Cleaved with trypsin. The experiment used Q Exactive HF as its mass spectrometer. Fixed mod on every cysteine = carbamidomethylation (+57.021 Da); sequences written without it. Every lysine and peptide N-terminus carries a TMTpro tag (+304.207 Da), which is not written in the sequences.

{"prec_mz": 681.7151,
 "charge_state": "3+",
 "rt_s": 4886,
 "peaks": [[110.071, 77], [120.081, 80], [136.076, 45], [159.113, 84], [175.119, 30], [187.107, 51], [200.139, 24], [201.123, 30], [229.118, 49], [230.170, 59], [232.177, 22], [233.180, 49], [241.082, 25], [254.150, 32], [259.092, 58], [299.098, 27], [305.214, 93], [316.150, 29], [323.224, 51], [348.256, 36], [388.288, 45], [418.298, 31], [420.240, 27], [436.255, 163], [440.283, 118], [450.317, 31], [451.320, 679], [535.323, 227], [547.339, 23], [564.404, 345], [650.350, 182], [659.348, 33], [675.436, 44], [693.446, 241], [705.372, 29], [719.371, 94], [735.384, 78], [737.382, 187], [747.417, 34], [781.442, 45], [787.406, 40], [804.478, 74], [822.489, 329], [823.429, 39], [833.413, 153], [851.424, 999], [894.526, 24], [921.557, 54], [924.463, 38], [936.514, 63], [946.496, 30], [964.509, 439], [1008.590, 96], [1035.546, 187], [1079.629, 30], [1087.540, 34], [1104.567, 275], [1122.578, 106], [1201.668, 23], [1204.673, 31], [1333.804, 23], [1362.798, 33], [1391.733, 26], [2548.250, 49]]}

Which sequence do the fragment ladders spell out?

The 3+ precursor ion, m/z 681.7151, has neutral mass 2042.123 Da.

From a start of water plus a proton (19.018), the y ions read from the C-terminal end:
y1 451.320: +432.302 = K(+304.21)
y2 564.404: +113.084 = L/I
y3 693.446: +129.042 = E
y4 822.489: +129.043 = E
y5 921.557: +99.068 = V
y6 1008.590: +87.033 = S
y7 1079.629: +71.039 = A
Step from the last y ion to MH+: 963.50 = residues left unassigned

The b-ion series, read from the N-terminus, with a start of 1.007 (one proton):
b1 436.255: +435.248 = M with the terminal +304.21
b2 535.323: +99.068 = V
b3 650.350: +115.027 = perhaps D
b4 737.382: +87.032 = S
b5 851.424: +114.042 = N
b6 964.509: +113.085 = L/I
b7 1035.546: +71.037 = A
b8 1122.578: +87.032 = S

Reading, N- to C-terminus: MV(115.027 Da)SNLASVEELK (unresolved stretches are given as masses). Each L may be isoleucine.

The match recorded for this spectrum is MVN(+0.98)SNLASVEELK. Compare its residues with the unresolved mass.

- N(+0.98): calculated 115.027, observed 115.027
Calculated mass 2042.121 Da; observed 2042.123 Da.

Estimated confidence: secure, 99%
Fragment annotation: 451.320 (y1); 564.404 (y2); 693.446 (y3); 822.489 (y4); 921.557 (y5); 1008.590 (y6); 1079.629 (y7); 436.255 (b1); 535.323 (b2); 650.350 (b3); 737.382 (b4); 851.424 (b5); 964.509 (b6); 1035.546 (b7); 1122.578 (b8); 675.436 (y3-H2O); 804.478 (y4-H2O); 719.371 (b4-H2O); 833.413 (b5-H2O); 946.496 (b6-H2O); 1104.567 (b8-H2O); 823.429 (a5); 936.514 (a6); 159.113 (int SV-CO); 187.107 (int SV); 201.123 (int VE-CO); 229.118 (int VE); 241.082 (int EE-H2O); 259.092 (int EE); 316.150 (int SVE); 305.214 (cleaved tag)